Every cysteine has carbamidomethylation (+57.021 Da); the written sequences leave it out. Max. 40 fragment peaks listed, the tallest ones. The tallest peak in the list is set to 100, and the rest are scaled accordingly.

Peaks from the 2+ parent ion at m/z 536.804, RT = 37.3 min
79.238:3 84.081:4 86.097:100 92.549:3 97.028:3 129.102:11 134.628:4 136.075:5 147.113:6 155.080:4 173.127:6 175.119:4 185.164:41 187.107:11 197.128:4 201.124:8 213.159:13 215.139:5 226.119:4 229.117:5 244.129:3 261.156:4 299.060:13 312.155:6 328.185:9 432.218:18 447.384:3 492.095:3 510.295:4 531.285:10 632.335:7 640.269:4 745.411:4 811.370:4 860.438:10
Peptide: IVDLTVGNNK
Match confidence: 99%
Modified residues: none
Formula: C46H81N13O16
Calculated mass: 1071.5924 Da
Intensity explained: 77%
Cleavages seen: 7 of 9
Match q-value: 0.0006
Protein's organism: Homo sapiens
Peptide ends: one end was not made by the enzyme
Order taken from the database: I1-V2, G7-N8
Fragment matches: 147.113 (y(1)), 261.156 (y(2)), 432.218 (y(4)), 531.285 (y(5)), 632.335 (y(6)), 745.411 (y(7)), 860.438 (y(8)), 213.159 (b(2)), 328.185 (b(3)), 129.102 (y(1)-H2O), 244.129 (y(2)-NH3), 185.164 (a(2)), 173.127 (internal-TV-CO), 197.128 (internal-LT-H2O), 201.124 (internal-TV), 215.139 (internal-LT), 229.117 (internal-DL), 84.081 (imm K-NH3), 86.097 (imm L/I)

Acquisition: Material from Arabidopsis thaliana was analysed. Sample conditions: treatment: bait: anti-FLAG immunoprecipitation; extract: anti-FLAG immunoprecipitate. The digest was prepared with trypsin. Note that the data were acquired on Q Exactive with HCD fragmentation.